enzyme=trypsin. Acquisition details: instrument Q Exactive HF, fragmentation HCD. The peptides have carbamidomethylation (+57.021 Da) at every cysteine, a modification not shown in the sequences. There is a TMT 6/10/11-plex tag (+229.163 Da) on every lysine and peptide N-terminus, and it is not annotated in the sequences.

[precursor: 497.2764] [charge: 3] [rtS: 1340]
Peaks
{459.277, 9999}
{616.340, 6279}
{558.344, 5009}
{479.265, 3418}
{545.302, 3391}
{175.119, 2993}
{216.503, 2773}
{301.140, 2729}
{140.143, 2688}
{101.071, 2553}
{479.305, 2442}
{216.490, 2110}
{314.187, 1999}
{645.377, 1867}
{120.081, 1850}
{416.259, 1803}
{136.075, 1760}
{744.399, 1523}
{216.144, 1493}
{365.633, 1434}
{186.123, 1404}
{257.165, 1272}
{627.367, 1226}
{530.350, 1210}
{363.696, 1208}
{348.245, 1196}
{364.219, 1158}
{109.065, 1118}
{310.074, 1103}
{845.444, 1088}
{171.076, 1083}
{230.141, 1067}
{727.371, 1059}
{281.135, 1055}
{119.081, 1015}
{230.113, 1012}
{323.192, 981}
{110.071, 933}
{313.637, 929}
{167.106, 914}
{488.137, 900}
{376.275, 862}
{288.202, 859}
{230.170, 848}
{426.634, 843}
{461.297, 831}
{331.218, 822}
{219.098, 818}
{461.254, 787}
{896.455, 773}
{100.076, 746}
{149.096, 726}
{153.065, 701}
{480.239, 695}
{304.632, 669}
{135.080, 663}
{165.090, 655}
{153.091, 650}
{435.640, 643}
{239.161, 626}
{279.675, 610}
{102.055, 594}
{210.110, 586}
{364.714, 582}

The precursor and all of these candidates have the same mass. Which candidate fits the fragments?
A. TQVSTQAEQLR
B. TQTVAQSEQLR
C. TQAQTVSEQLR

Final answer: A, TQVSTQAEQLR.

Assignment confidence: very high
Peaks accounted for:
m/z 175.119: y1
m/z 288.202: y2
m/z 416.259: y3
m/z 545.302: y4
m/z 616.340: y5
m/z 744.399: y6
m/z 845.444: y7
m/z 331.218: b1
m/z 459.277: b2
m/z 558.344: b3
m/z 645.377: b4
m/z 727.371: y6-NH3
m/z 363.696: y6-H2O²⁺
m/z 627.367: b4-H2O
m/z 530.350: a3
m/z 230.113: int. TQ
m/z 101.071: Q immonium
m/z 102.055: E immonium
m/z 230.170: whole tag